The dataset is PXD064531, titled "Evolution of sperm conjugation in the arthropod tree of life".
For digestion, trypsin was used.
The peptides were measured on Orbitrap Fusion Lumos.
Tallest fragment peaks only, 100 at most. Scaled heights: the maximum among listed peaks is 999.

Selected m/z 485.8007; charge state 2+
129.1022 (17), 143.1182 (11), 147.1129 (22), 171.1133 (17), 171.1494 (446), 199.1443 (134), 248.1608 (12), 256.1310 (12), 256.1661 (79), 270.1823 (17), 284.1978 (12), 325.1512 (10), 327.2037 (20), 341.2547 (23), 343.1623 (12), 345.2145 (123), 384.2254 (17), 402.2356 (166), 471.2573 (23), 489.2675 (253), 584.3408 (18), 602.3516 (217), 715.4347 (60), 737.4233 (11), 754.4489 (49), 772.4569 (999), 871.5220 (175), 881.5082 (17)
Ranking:
  VVGLLSGPTK 0.99
PTMs: none | Calculated monoisotopic mass: 969.5859 Da | Intensity explained: 98% | Backbone bonds with an ion: 9 of 9 | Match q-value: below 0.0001 | From protein: 15-hydroxyprostaglandin dehydrogenase (g.22184, A0A1B6EI92) | Residues the ladder does not order: none
Fragment ions:
y1	147.1129
y2	248.1608
y3	345.2145
y4	402.2356
y5	489.2675
y6	602.3516
y7	715.4347
y8	772.4569
y9	871.5220
b2	199.1443
b3	256.1661
y1-H2O	129.1022
y3-H2O	327.2037
y4-H2O	384.2254
y5-H2O	471.2573
y6-H2O	584.3408
y8-H2O	754.4489
a2	171.1494
int. GL-CO	143.1182
int. GL	171.1133
int. GPT	256.1310
int. VGL	270.1823
int. GLL	284.1978
int. SGPT	343.1623